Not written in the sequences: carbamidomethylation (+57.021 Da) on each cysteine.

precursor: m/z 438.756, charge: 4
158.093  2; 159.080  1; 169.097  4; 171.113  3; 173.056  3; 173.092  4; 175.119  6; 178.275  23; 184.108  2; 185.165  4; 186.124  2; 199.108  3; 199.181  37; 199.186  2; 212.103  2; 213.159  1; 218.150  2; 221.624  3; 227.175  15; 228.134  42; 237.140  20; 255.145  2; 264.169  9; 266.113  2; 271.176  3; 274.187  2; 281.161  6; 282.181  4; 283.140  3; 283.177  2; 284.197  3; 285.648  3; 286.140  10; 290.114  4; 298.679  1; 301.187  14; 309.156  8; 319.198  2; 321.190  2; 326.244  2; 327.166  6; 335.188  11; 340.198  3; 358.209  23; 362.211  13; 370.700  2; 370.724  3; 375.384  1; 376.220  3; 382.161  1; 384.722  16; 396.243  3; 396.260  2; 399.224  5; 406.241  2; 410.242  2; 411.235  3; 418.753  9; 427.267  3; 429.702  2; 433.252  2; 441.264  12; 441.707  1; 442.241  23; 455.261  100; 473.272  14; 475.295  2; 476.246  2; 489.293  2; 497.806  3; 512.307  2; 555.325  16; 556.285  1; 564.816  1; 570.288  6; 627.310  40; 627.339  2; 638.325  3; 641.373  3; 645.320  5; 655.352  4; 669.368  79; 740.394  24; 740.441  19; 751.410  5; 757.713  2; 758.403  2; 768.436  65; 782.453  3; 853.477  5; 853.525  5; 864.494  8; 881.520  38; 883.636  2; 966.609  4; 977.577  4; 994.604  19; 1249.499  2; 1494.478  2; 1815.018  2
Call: LRGDINVLLLGDPGTAK
Confidence: 0.50
Close rivals: IRGDINVLLLGDPGTAK 0.50
These differ only by I and L, which have the same mass.
Explained peaks (top candidate): internal-LG 171.11, internal-GD 173.06, internal-TA 173.09, internal-VL-28 185.17, internal-LL-28 199.18, internal-VL 213.16, y2 218.15, b4^2+ 221.62, internal-LL 227.18, y5-18^2+ 228.13, y5^2+ 237.14, internal-LLG 284.20, y6-18^2+ 285.65, y6-17^2+ 286.14, y3-18 301.19, y3 319.20, internal-VLL 326.24, internal-PGTA 327.17, b6^2+ 335.19, y4-18 358.21, y8-18^2+ 370.70, y4 376.22, b7^2+ 384.72, internal-LLGD 399.22, b8^2+ 441.26, b4 442.24, y5-18 455.26, y5 473.27, b9-17^2+ 489.29, b9^2+ 497.81, b5 555.33, y6-18 570.29, y7-18 627.31, a6 641.37, y7 645.32, b6 669.37, y8-18 740.39, a7 740.44, b7-17 751.41, y8 758.40, b7 768.44, y9-18 853.48, a8 853.53, b8-17 864.49, b8 881.52, a9 966.61, b9-17 977.58, b9 994.60

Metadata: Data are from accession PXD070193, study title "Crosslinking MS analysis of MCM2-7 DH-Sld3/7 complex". Sample from Saccharomyces cerevisiae. Conditions of this sample: run type: fraction series; material: purified MCM2-7 double hexamer-Sld3/Sld7 protein complex; treatment: BS3 crosslinking; dose: 5 mM BS3; extract: tryptic peptides, size exclusion enriched crosslinked peptides; fraction: SEC fraction 8. Protease used: trypsin. The spectra were recorded on Orbitrap Fusion Lumos.